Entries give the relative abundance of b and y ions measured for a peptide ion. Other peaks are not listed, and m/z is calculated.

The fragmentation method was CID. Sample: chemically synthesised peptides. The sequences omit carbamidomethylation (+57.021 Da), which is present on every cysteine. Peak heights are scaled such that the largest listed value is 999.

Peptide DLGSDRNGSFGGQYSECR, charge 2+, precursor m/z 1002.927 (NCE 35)
286.140 1 b3+
335.150 98 y2+
373.172 3 b4+
464.192 10 y3+
488.199 4 b5+
525.236 1 b10++
551.224 35 y4+
552.232 10 y9++
582.257 1 b12++
624.259 3 y11++
644.300 28 b6+
646.287 3 b13++
681.281 4 y12++
714.288 58 y5+
727.818 3 b14++
758.343 22 b7+
759.331 483 y13++
771.334 4 b15++
815.364 16 b8+
816.845 24 y14++
842.346 19 y6+
860.361 14 y15++
888.871 39 y16++
899.368 60 y7+
902.396 19 b9+
915.871 8 b17++
945.413 999 y17++
956.389 97 y8+
1049.465 23 b10+
1103.458 60 y9+
1106.486 18 b11+
1163.508 17 b12+
1190.490 34 y10+
1247.511 74 y11+
1291.566 26 b13+
1361.554 72 y12+
1454.630 21 b14+
1517.655 1 y13+
1541.661 12 b15+
1670.704 77 b16+
1719.714 1 y15+
1830.735 11 b17+

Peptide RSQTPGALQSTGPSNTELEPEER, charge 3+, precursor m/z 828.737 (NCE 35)
244.140 2 b2+
265.632 1 y4++
285.653 1 b5++
304.162 55 y2+
314.164 2 b6++
330.153 1 y5++
349.683 10 b7++
372.199 13 b3+
406.225 27 b8++
433.204 5 y3+
451.217 2 y7++
470.254 18 b9++
473.247 134 b4+
513.770 27 b10++
530.257 770 y4+
564.294 26 b11++
570.299 5 b5+
592.805 85 b12++
602.278 4 y10++
627.321 10 b6+
641.331 52 b13++
650.804 118 y11++
659.299 257 y5+
679.315 164 y12++
684.847 33 b14++
698.358 91 b7+
729.839 91 y13++
741.868 85 b15++
772.384 158 y6+
773.355 151 y14++
792.392 150 b16++
811.442 224 b8+
856.914 126 b17++
893.926 46 y16++
901.426 98 y7+
913.456 284 b18++
929.445 8 y17++
939.501 108 b9+
957.956 2 y18++
977.977 999 b19++
1002.474 74 y8+
1006.482 200 y19++
1026.503 60 b20++
1026.533 60 b10+
1057.006 25 y20++
1091.025 41 b21++
1116.517 37 y9+
1121.035 2 y21++
1127.580 119 b11+
1155.546 49 b22++
1184.602 123 b12+
1203.549 10 y10+
1300.602 118 y11+
1357.623 81 y12+
1368.687 6 b14+
1458.671 17 y13+
1482.729 11 b15+
1545.703 16 y14+
1583.777 2 b16+
1673.761 2 y15+
1712.820 1 b17+
1954.947 1 b19+

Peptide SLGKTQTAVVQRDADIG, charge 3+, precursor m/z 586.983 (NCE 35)
189.123 14 y2+
201.123 13 b2+
244.147 2 b5++
258.145 1 b3+
304.150 10 y3+
308.177 1 b6++
375.187 2 y4+
386.240 8 b4+
387.691 8 y7++
394.219 11 b8++
437.225 13 y8++
443.753 28 b9++
486.759 20 y9++
487.287 6 b5+
490.214 14 y5+
493.287 33 b10++
522.278 7 y10++
557.317 44 b11++
572.801 12 y11++
615.346 4 b6+
635.367 37 b12++
646.315 17 y6+
687.355 3 y13++
692.881 12 b13++
716.394 7 b7+
728.399 155 b14++
751.402 2 y14++
774.374 24 y7+
779.913 23 y15++
785.913 999 b15++
787.431 139 b8+
836.455 2 y16++
842.455 12 b16++
873.442 19 y8+
886.499 16 b9+
972.511 7 y9+
985.568 2 b10+
1043.548 1 y10+
1113.626 1 b11+